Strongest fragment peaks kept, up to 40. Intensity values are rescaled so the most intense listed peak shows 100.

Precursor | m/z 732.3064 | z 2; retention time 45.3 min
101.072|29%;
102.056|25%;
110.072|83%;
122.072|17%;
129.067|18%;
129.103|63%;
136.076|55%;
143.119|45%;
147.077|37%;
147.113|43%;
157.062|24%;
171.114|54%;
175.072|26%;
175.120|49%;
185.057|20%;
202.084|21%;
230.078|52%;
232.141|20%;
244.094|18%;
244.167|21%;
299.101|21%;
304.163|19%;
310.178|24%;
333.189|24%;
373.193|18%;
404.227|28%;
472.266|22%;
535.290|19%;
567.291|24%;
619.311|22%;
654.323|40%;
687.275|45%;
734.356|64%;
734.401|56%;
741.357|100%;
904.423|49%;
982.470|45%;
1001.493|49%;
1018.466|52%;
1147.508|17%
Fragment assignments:
175.120,y1
232.141,y2
333.189,y3
404.227,y4
567.291,y5
654.323,y6
741.357,y7
904.423,y8
1018.466,y9
1147.508,y10
230.078,b2
299.101,b3-H2O
202.084,a2
102.056,imm E
136.076,imm Y
Sequence: DNSENYSSYATGR
P(correct): 0.99
Elemental formula: C59H86N18O26 | Calculated monoisotopic mass: 1462.5961 Da | Intensity explained: 40% | Bond coverage: 11 of 12 | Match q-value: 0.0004 | Source protein: DUF1682 family protein (CAALFM_C207010WA, A0A1D8PHU4) | Location: 97-109 | Protein's organism: Candida albicans | Neutral mass: 1462.598 Da

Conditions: Sample species: Candida albicans. Sample conditions: material: isolated mitochondria; extract: FASP trypsin digest. The proteins were cleaved with trypsin. MS2 spectra: HCD, acquired on LTQ Orbitrap Elite.